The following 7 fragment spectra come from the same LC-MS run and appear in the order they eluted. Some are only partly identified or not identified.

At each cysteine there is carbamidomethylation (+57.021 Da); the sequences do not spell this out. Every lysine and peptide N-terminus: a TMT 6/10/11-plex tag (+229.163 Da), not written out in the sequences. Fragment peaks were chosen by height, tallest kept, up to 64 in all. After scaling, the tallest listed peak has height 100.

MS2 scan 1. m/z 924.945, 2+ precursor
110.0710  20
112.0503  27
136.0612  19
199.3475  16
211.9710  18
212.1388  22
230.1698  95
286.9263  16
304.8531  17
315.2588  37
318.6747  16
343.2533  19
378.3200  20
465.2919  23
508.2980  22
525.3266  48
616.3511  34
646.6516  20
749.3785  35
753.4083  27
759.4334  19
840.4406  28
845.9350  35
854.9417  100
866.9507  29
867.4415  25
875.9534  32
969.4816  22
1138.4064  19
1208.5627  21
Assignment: LSGEHSESST[+79.9663]PRPR [leaning, 75%]; LSGEHSES[+79.9663]STPRPR [doubtful, 5%]; LSGEHSESS[+79.9663]TPRPR [doubtful, 5%]
Measured neutral mass: 1847.875 Da
Ion assignments (first sequence):
110.0710  20 imm H
112.0503  27 none
136.0612  19 none
199.3475  16 none
211.9710  18 none
212.1388  22 none
230.1698  95 whole tag
286.9263  16 none
304.8531  17 none
315.2588  37 a1
318.6747  16 none
343.2533  19 b1
378.3200  20 none
465.2919  23 none
508.2980  22 y4-NH3
525.3266  48 y4
616.3511  34 b4
646.6516  20 none
749.3785  35 none
753.4083  27 b5
759.4334  19 none
840.4406  28 b6
845.9350  35 none
854.9417  100 none
866.9507  29 none
867.4415  25 none
875.9534  32 parent-H3PO4²⁺
969.4816  22 b7
1138.4064  19 none
1208.5627  21 none

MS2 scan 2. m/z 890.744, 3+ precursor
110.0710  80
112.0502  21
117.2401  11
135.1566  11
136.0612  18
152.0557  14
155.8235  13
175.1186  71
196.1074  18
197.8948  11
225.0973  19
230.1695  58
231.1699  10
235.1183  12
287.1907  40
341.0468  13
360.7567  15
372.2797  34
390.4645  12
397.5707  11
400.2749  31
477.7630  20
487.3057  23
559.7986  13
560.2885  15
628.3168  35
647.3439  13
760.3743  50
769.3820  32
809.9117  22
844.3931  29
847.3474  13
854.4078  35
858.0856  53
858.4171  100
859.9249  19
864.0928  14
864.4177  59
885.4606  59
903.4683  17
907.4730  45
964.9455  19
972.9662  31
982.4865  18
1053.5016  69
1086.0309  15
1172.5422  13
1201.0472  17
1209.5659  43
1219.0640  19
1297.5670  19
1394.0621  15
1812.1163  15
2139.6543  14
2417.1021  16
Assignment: GLSS[+79.9663]AGGGSPHREDAQPEHSASAR [tentative, 60%]; GLSSAGGGS[+79.9663]PHREDAQPEHSASAR [doubtful, 25%]
Measured neutral mass: 2669.210 Da
Ion assignments (first sequence):
110.0710  80 imm H
112.0502  21 none
117.2401  11 none
135.1566  11 none
136.0612  18 none
152.0557  14 none
155.8235  13 none
175.1186  71 y1
196.1074  18 none
197.8948  11 none
225.0973  19 int HS
230.1695  58 whole tag
231.1699  10 none
235.1183  12 int PH
287.1907  40 b1
341.0468  13 none
360.7567  15 none
372.2797  34 a2
390.4645  12 none
397.5707  11 none
400.2749  31 b2
477.7630  20 none
487.3057  23 b3
559.7986  13 none
560.2885  15 b11-H3PO4²⁺
628.3168  35 y6
647.3439  13 none
760.3743  50 b14-H3PO4²⁺
769.3820  32 none
809.9117  22 none
844.3931  29 y15²⁺
847.3474  13 none
854.4078  35 y8
858.0856  53 parent-H3PO4³⁺
858.4171  100 parent-H3PO4³⁺ iso1
859.9249  19 b16-H3PO4²⁺
864.0928  14 none
864.4177  59 none
885.4606  59 b9-H3PO4
903.4683  17 none
907.4730  45 none
964.9455  19 none
972.9662  31 b18-H3PO4²⁺
982.4865  18 none
1053.5016  69 y10
1086.0309  15 none
1172.5422  13 none
1201.0472  17 none
1209.5659  43 none
1219.0640  19 none
1297.5670  19 y12
1394.0621  15 none
1812.1163  15 none
2139.6543  14 none
2417.1021  16 none

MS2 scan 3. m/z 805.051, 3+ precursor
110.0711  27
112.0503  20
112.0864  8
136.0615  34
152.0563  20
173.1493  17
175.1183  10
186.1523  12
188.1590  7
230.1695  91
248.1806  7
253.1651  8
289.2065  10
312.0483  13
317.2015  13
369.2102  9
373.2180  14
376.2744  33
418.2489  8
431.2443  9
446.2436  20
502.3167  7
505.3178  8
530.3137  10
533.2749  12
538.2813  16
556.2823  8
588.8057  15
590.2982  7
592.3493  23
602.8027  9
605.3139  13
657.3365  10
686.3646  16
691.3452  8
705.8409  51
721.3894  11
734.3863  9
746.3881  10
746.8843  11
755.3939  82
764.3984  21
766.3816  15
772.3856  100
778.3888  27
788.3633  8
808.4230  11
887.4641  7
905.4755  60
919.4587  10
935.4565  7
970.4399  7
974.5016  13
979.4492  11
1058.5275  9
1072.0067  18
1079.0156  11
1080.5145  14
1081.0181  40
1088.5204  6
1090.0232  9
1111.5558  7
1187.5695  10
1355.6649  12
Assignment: SESGTDLREHS[+79.9663]PSESEK [confident, 99%]
Modifications: phosphorylation on S11; Formula: C90[13C]8H160N25[15N]2O41P; Cleavages seen: 14 of 16; Measured neutral mass: 2412.131 Da
Ion assignments:
110.0711  27 imm H
112.0503  20 none
112.0864  8 imm R-NH3
136.0615  34 none
152.0563  20 none
173.1493  17 none
175.1183  10 none
186.1523  12 none
188.1590  7 none
230.1695  91 whole tag
248.1806  7 none
253.1651  8 y2²⁺
289.2065  10 a1
312.0483  13 none
317.2015  13 b1
369.2102  9 none
373.2180  14 none
376.2744  33 y1
418.2489  8 a2
431.2443  9 none
446.2436  20 b2
502.3167  7 none
505.3178  8 y2
530.3137  10 none
533.2749  12 b3
538.2813  16 b8²⁺
556.2823  8 y8-H3PO4²⁺
588.8057  15 none
590.2982  7 b4
592.3493  23 y3
602.8027  9 b9²⁺
605.3139  13 none
657.3365  10 none
686.3646  16 none
691.3452  8 b5
705.8409  51 b11-H3PO4²⁺
721.3894  11 y4
734.3863  9 none
746.3881  10 none
746.8843  11 none
755.3939  82 y11-H3PO4²⁺
764.3984  21 none
766.3816  15 none
772.3856  100 parent-H3PO4³⁺
778.3888  27 none
788.3633  8 b6-H2O
808.4230  11 y5
887.4641  7 y6-H2O
905.4755  60 y6
919.4587  10 b7
935.4565  7 y15-H3PO4²⁺
970.4399  7 b16-H3PO4²⁺
974.5016  13 y7-H3PO4
979.4492  11 none
1058.5275  9 b8-NH3
1072.0067  18 none
1079.0156  11 none
1080.5145  14 none
1081.0181  40 none
1088.5204  6 none
1090.0232  9 none
1111.5558  7 y8-H3PO4
1187.5695  10 b9-NH3
1355.6649  12 none

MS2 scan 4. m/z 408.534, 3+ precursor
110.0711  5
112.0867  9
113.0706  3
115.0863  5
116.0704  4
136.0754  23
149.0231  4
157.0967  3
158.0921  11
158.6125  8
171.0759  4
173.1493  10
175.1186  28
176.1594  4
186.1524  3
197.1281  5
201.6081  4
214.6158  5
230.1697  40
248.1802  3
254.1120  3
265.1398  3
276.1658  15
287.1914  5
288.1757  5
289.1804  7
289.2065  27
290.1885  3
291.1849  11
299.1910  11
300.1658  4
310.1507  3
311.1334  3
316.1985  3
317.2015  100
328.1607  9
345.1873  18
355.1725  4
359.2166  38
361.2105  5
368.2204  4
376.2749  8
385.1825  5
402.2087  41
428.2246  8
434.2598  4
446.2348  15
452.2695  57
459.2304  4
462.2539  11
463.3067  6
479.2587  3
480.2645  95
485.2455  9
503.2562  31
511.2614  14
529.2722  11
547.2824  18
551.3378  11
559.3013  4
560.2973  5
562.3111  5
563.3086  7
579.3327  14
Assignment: SYVTTS[+79.9663]TR [fairly confident, 85%]; SYVTT[+79.9663]STR [doubtful, 10%]
Modifications: phosphorylation on S6; Formula: C46[13C]4H84N12[15N]O20P; Cleavages seen: 5 of 7; Measured neutral mass: 1222.580 Da
Ion assignments (first sequence):
110.0711  5 none
112.0867  9 imm R-NH3
113.0706  3 none
115.0863  5 none
116.0704  4 none
136.0754  23 imm Y
149.0231  4 none
157.0967  3 none
158.0921  11 y1-NH3
158.6125  8 none
171.0759  4 none
173.1493  10 none
175.1186  28 y1
176.1594  4 none
186.1524  3 none
197.1281  5 none
201.6081  4 none
214.6158  5 none
230.1697  40 whole tag
248.1802  3 none
254.1120  3 none
265.1398  3 none
276.1658  15 y2
287.1914  5 none
288.1757  5 none
289.1804  7 none
289.2065  27 a1
290.1885  3 none
291.1849  11 none
299.1910  11 none
300.1658  4 none
310.1507  3 none
311.1334  3 none
316.1985  3 none
317.2015  100 b1
328.1607  9 none
345.1873  18 y3-H3PO4
355.1725  4 none
359.2166  38 none
361.2105  5 none
368.2204  4 none
376.2749  8 none
385.1825  5 none
402.2087  41 none
428.2246  8 none
434.2598  4 none
446.2348  15 y4-H3PO4
452.2695  57 a2
459.2304  4 none
462.2539  11 b2-H2O
463.3067  6 none
479.2587  3 none
480.2645  95 b2
485.2455  9 none
503.2562  31 none
511.2614  14 none
529.2722  11 none
547.2824  18 y5-H3PO4
551.3378  11 a3
559.3013  4 none
560.2973  5 none
562.3111  5 none
563.3086  7 none
579.3327  14 b3

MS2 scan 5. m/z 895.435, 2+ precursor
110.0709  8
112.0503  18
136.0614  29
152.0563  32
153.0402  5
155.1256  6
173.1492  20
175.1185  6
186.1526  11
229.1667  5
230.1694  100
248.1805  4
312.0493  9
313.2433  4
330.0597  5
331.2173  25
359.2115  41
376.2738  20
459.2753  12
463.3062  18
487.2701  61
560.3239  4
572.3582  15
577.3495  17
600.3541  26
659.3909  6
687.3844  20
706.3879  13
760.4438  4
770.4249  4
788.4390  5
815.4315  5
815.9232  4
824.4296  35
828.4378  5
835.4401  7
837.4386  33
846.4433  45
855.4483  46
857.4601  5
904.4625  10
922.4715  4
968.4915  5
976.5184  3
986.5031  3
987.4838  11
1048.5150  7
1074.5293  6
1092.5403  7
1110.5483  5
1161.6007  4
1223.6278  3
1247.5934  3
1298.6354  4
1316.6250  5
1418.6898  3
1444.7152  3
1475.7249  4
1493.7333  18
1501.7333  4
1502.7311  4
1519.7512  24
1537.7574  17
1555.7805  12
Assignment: EQLSTS[+79.9663]EENSK [leaning, 65%]; EQLST[+79.9663]SEENSK [doubtful, 30%]
Measured neutral mass: 1788.855 Da
Ion assignments (first sequence):
110.0709  8 none
112.0503  18 none
136.0614  29 none
152.0563  32 none
153.0402  5 none
155.1256  6 none
173.1492  20 none
175.1185  6 none
186.1526  11 none
229.1667  5 none
230.1694  100 whole tag
248.1805  4 none
312.0493  9 none
313.2433  4 none
330.0597  5 none
331.2173  25 a1
359.2115  41 b1
376.2738  20 y1
459.2753  12 a2
463.3062  18 y2
487.2701  61 b2
560.3239  4 y3-NH3
572.3582  15 a3
577.3495  17 y3
600.3541  26 b3
659.3909  6 a4
687.3844  20 b4
706.3879  13 y4
760.4438  4 none
770.4249  4 b5-H2O
788.4390  5 b5
815.4315  5 none
815.9232  4 none
824.4296  35 none
828.4378  5 none
835.4401  7 y5
837.4386  33 none
846.4433  45 parent-H3PO4²⁺
855.4483  46 none
857.4601  5 b6-H3PO4
904.4625  10 y6-H3PO4
922.4715  4 none
968.4915  5 none
976.5184  3 none
986.5031  3 b7-H3PO4
987.4838  11 none
1048.5150  7 none
1074.5293  6 none
1092.5403  7 y8-H3PO4
1110.5483  5 none
1161.6007  4 none
1223.6278  3 none
1247.5934  3 none
1298.6354  4 none
1316.6250  5 none
1418.6898  3 none
1444.7152  3 none
1475.7249  4 none
1493.7333  18 none
1501.7333  4 none
1502.7311  4 none
1519.7512  24 none
1537.7574  17 none
1555.7805  12 none

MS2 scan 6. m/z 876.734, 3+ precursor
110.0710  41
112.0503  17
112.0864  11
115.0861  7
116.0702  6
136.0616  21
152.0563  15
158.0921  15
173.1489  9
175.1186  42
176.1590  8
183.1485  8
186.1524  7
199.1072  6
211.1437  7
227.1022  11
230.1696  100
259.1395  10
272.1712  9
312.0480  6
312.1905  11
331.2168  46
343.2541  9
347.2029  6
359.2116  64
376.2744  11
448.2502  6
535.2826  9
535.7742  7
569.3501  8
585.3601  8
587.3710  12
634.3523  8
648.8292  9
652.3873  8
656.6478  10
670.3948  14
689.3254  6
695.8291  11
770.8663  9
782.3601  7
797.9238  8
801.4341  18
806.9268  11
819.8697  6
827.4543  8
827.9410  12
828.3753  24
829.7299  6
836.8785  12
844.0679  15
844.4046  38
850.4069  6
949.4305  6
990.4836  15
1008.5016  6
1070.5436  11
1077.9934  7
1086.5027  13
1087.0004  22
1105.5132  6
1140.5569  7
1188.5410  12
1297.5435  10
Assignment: EPLTMHSDREDDTAS[+79.9663]VSTATR [tentative, 55%]; EPLTMHSDREDDT[+79.9663]ASVSTATR [tentative, 40%]
Measured neutral mass: 2627.180 Da
Ion assignments (first sequence):
110.0710  41 imm H
112.0503  17 none
112.0864  11 imm R-NH3
115.0861  7 none
116.0702  6 none
136.0616  21 none
152.0563  15 none
158.0921  15 y1-NH3
173.1489  9 none
175.1186  42 y1
176.1590  8 none
183.1485  8 int PL-CO
186.1524  7 none
199.1072  6 none
211.1437  7 int PL
227.1022  11 none
230.1696  100 whole tag
259.1395  10 y2-NH3
272.1712  9 none
312.0480  6 none
312.1905  11 int PLT
331.2168  46 a1
343.2541  9 none
347.2029  6 y3
359.2116  64 b1
376.2744  11 none
448.2502  6 y4
535.2826  9 y5
535.7742  7 none
569.3501  8 b3
585.3601  8 none
587.3710  12 none
634.3523  8 y6
648.8292  9 b9²⁺
652.3873  8 b4-H2O
656.6478  10 none
670.3948  14 b4
689.3254  6 none
695.8291  11 y13-H3PO4²⁺
770.8663  9 b11²⁺
782.3601  7 none
797.9238  8 none
801.4341  18 b5
806.9268  11 none
819.8697  6 b12-NH3²⁺
827.4543  8 none
827.9410  12 none
828.3753  24 b12²⁺
829.7299  6 none
836.8785  12 none
844.0679  15 parent-H3PO4³⁺
844.4046  38 parent-H3PO4³⁺ iso1
850.4069  6 none
949.4305  6 none
990.4836  15 y10-H3PO4
1008.5016  6 none
1070.5436  11 none
1077.9934  7 none
1086.5027  13 y20-H3PO4²⁺
1087.0004  22 y20-H3PO4²⁺ iso1
1105.5132  6 y11-H3PO4
1140.5569  7 b8
1188.5410  12 none
1297.5435  10 none

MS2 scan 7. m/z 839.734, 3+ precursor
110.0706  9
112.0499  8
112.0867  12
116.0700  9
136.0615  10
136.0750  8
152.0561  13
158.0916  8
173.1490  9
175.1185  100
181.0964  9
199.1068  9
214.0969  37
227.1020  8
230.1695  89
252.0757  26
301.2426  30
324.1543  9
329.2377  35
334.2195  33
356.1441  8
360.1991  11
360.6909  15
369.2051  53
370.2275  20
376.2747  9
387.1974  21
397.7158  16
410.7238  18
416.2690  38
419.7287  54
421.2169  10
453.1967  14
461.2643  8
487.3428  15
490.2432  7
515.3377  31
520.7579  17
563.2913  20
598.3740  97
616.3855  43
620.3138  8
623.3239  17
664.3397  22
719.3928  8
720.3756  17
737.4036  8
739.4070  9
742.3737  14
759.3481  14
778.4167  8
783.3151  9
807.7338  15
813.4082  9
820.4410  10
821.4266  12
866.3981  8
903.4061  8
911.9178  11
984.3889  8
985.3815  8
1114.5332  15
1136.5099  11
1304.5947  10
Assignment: VSVTPPEESQNSDT[+79.9663]PPRPDR [tentative, 45%]; VSVTPPEES[+79.9663]QNSDTPPRPDR [doubtful, 35%]; VSVT[+79.9663]PPEESQNSDTPPRPDR [doubtful, 5%]; something unlisted [doubtful, 15%]
Measured neutral mass: 2516.180 Da
Ion assignments (first sequence):
110.0706  9 none
112.0499  8 none
112.0867  12 imm R-NH3
116.0700  9 none
136.0615  10 none
136.0750  8 none
152.0561  13 none
158.0916  8 y1-NH3
173.1490  9 none
175.1185  100 y1
181.0964  9 int TP-H2O
199.1068  9 int TP
214.0969  37 none
227.1020  8 int PE
230.1695  89 whole tag
252.0757  26 none
301.2426  30 a1
324.1543  9 int PPE
329.2377  35 b1
334.2195  33 none
356.1441  8 int PEE
360.1991  11 y6-H2O²⁺
360.6909  15 y6-NH3²⁺
369.2051  53 y6²⁺
370.2275  20 none
376.2747  9 none
387.1974  21 y3
397.7158  16 none
410.7238  18 y7-H3PO4²⁺
416.2690  38 b2
419.7287  54 none
421.2169  10 none
453.1967  14 int PPEE
461.2643  8 none
487.3428  15 a3
490.2432  7 none
515.3377  31 b3
520.7579  17 none
563.2913  20 int PPRPD
598.3740  97 b4-H2O
616.3855  43 b4
620.3138  8 none
623.3239  17 y5-NH3
664.3397  22 none
719.3928  8 y6-H2O
720.3756  17 y6-NH3
737.4036  8 y6
739.4070  9 none
742.3737  14 none
759.3481  14 none
778.4167  8 none
783.3151  9 none
807.7338  15 none
813.4082  9 none
820.4410  10 y7-H3PO4
821.4266  12 none
866.3981  8 none
903.4061  8 none
911.9178  11 none
984.3889  8 none
985.3815  8 none
1114.5332  15 none
1136.5099  11 none
1304.5947  10 none

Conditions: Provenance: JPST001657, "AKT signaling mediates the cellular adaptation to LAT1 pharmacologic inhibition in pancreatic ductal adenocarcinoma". The sample was prepared from Homo sapiens. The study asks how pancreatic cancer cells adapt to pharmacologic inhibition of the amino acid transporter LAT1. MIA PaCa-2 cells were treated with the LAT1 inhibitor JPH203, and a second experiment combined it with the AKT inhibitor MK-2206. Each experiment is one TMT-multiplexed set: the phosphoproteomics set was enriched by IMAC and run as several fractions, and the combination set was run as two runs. The protease used was trypsin. Analysis was carried out on Q Exactive.